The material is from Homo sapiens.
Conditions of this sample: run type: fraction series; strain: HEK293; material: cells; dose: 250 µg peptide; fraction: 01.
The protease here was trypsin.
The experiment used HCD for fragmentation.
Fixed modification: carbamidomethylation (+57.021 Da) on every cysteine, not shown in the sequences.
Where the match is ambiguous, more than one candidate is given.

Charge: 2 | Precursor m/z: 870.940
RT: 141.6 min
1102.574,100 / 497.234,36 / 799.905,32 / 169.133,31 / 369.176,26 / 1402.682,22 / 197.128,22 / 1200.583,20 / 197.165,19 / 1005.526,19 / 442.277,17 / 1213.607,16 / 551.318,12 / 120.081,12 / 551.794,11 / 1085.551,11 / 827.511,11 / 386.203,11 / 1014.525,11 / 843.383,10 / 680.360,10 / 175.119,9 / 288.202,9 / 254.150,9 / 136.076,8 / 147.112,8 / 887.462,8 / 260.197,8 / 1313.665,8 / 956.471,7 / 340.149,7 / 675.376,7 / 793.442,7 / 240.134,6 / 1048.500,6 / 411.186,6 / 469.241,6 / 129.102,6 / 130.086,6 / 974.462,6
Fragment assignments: 129.10 [y1-H2O], 130.09 [y1-NH3], 136.08 [immonium Y], 147.11 [y1], 169.13 [int. PV-CO], 197.13 [int. PV], 240.13 [b2], 254.15 [int. PVG], 260.20 [y2], 369.18 [int. PVGD], 497.23 [int. PVGDQ], 551.32 [y4], 551.79 [y9^2], 680.36 [y5], 793.44 [y6], 799.91 [y14^2], 1005.53 [y8], 1085.55 [y9-NH3], 1102.57 [y9], 1213.61 [y10-NH3], 1402.68 [y12]
Shortlist:
1. [+43.0058]-VPVGDQPPDIEYQIK (prob. 99%)
Elemental formula: C78H121N19O26 | Matched intensity: 68% | Backbone bonds with an ion: 10 of 14 | Source protein: Dynamin-2 (DNM2, P50570) | Protein positions: 143-157 | Order not shown by the fragments: G4-Q6, P8-D9, Y12-Q13